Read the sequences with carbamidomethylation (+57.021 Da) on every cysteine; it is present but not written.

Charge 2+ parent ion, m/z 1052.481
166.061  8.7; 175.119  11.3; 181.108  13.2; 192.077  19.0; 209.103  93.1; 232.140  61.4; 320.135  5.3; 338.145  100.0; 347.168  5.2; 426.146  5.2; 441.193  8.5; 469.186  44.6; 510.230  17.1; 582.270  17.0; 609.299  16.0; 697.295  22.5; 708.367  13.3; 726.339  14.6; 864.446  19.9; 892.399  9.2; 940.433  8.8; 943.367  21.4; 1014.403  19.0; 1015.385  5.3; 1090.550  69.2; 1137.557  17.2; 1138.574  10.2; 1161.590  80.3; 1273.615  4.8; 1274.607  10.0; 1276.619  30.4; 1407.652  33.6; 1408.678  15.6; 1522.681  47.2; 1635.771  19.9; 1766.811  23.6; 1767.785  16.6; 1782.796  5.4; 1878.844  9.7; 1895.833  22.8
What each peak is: 175.119 (y1) | 232.140 (y2) | 347.168 (y3) | 510.230 (y4) | 609.299 (y5) | 708.367 (y6) | 1090.550 (y10) | 1161.590 (y11) | 1276.619 (y12) | 1407.652 (y13) | 1522.681 (y14) | 1635.771 (y15) | 1766.811 (y16) | 1895.833 (y17) | 209.103 (b2) | 338.145 (b3) | 469.186 (b4) | 582.270 (b5) | 697.295 (b6) | 943.367 (b8) | 1014.403 (b9) | 320.135 (b3-H2O) | 181.108 (a2) | 441.193 (a4)
What it could be:
- AHEMIDMDAPEGVVVYDGR - near certain
Chemical formula: C89H138N24O31S2 | Theoretical neutral mass: 2102.9401 Da | Backbone bonds with an ion: 14 of 18 | Measured neutral mass: 2102.947 Da | Residues whose order the peaks leave open: A1-H2, P10-V13

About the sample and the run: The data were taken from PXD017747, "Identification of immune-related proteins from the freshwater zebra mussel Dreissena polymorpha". The sample analysed here came from Dreissena polymorpha. Digestion enzyme: trypsin. The data come from Q Exactive HF.